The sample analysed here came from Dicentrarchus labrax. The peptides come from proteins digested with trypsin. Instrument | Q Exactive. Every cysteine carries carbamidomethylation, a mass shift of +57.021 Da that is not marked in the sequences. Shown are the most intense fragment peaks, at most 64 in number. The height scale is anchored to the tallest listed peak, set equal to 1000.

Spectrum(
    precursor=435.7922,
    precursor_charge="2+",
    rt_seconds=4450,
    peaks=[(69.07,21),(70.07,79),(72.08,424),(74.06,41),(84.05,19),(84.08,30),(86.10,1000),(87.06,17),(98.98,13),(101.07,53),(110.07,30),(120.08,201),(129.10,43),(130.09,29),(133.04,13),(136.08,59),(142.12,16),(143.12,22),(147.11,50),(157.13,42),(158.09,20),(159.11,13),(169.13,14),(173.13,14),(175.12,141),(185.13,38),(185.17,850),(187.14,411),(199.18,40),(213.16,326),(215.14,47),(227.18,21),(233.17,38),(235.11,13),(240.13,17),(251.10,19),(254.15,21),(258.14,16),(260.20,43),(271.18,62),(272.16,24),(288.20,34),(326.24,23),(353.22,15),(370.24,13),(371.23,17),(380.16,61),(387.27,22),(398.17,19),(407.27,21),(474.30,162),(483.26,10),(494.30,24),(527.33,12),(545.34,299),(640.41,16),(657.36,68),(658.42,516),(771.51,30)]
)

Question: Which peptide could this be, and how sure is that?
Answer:
1. VILASVLR [almost certain]

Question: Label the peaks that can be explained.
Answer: V immonium 72.08 | L/I immonium 86.10 | int. LA-CO 157.13 | y1-NH3 158.09 | y1 175.12 | int. LA 185.13 | a2 185.17 | int. IL-CO 199.18 | b2 213.16 | int. IL 227.18 | int. ASV-H2O 240.13 | int. LAS-H2O 254.15 | int. ASV 258.14 | y2-NH3 271.18 | int. LAS 272.16 | y2 288.20 | b3 326.24 | y3-NH3 370.24 | int. LASV 371.23 | y3 387.27 | y4 474.30 | y5-H2O 527.33 | y5 545.34 | y6-H2O 640.41 | y6 658.42 | y7 771.51

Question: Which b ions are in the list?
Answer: b2 and b3.

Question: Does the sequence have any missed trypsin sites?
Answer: It has none.